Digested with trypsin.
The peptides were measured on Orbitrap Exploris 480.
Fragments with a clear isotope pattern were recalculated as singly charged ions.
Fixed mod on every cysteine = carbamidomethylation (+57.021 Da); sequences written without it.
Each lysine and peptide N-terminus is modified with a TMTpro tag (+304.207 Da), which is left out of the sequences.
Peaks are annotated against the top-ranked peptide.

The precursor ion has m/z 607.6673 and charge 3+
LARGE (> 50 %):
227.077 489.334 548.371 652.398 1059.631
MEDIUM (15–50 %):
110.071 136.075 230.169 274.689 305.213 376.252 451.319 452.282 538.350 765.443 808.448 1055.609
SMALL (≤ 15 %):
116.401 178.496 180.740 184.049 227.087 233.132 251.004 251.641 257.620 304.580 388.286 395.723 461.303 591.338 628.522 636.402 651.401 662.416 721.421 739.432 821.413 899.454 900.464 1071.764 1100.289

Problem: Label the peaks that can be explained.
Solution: 136.075 -> Imm-Y; 274.689 -> y2++; 305.213 -> intact tag; 376.252 -> b1; 451.319 -> y1; 489.334 -> b2; 548.371 -> y2; 652.398 -> b3; 662.416 -> y3; 721.421 -> b4-H2O; 739.432 -> b4; 899.454 -> b5; 900.464 -> b5 M+1

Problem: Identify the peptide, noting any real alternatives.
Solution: ALYSCM(+15.99)LNPK
Match confidence: secure

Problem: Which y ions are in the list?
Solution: y1, y2 and y3.

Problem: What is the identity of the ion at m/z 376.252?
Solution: That peak, m/z 376.252, is b1: the first residue (A), charge 1+.

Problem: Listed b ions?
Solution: b1, b2, b3, b4 and b5.

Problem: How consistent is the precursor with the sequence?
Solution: The theoretical value, m/z 607.6680, yields a relative error of -1.1 ppm.